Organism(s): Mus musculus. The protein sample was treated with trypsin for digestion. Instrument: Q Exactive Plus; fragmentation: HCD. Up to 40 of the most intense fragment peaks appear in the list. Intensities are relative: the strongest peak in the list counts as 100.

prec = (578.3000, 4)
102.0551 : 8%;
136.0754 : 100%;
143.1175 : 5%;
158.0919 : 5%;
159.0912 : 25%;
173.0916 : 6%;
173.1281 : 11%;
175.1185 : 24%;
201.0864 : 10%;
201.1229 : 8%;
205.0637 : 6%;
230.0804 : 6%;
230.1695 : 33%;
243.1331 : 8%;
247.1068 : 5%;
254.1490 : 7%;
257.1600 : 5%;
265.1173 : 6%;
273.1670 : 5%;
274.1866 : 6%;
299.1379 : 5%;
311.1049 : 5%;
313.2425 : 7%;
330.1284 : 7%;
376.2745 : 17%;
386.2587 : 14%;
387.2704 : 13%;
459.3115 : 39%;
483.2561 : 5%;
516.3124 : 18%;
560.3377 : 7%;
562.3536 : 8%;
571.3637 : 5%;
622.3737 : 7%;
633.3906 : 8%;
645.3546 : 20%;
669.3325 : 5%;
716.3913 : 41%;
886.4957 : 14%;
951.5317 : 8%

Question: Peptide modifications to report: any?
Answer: Yes, this peptide carries a TMT 6/10/11-plex tag on K2 and oxidation on M9.

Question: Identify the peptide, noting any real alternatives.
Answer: TK[TMT6plex]YSLEYYM[Oxidation]GLAEELVR
Match confidence: very high, 99%

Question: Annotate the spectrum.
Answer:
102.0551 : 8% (immonium E);
136.0754 : 100% (immonium Y);
143.1175 : 5% (unassigned);
158.0919 : 5% (y1-NH3);
159.0912 : 25% (unassigned);
173.0916 : 6% (internal AE-CO);
173.1281 : 11% (internal SL-CO);
175.1185 : 24% (y1);
201.0864 : 10% (internal AE);
201.1229 : 8% (internal SL);
205.0637 : 6% (internal M[Oxidation]G);
230.0804 : 6% (unassigned);
230.1695 : 33% (tag ion);
243.1331 : 8% (internal LE);
247.1068 : 5% (unassigned);
254.1490 : 7% (unassigned);
257.1600 : 5% (y2-NH3);
265.1173 : 6% (unassigned);
273.1670 : 5% (unassigned);
274.1866 : 6% (y2);
299.1379 : 5% (unassigned);
311.1049 : 5% (internal YM[Oxidation]);
313.2425 : 7% (unassigned);
330.1284 : 7% (internal AEE);
376.2745 : 17% (unassigned);
386.2587 : 14% (unassigned);
387.2704 : 13% (y3);
459.3115 : 39% (b2);
483.2561 : 5% (unassigned);
516.3124 : 18% (y4);
560.3377 : 7% (unassigned);
562.3536 : 8% (unassigned);
571.3637 : 5% (unassigned);
622.3737 : 7% (b3);
633.3906 : 8% (unassigned);
645.3546 : 20% (y5);
669.3325 : 5% (unassigned);
716.3913 : 41% (y6);
886.4957 : 14% (y8);
951.5317 : 8% (b6)

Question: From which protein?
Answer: Pyruvate carboxylase, mitochondrial (Pc, Q05920), residues 716 to 732; number of other genes with the same peptide: 1.

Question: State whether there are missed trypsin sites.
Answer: Number missed: 1, directly after K2.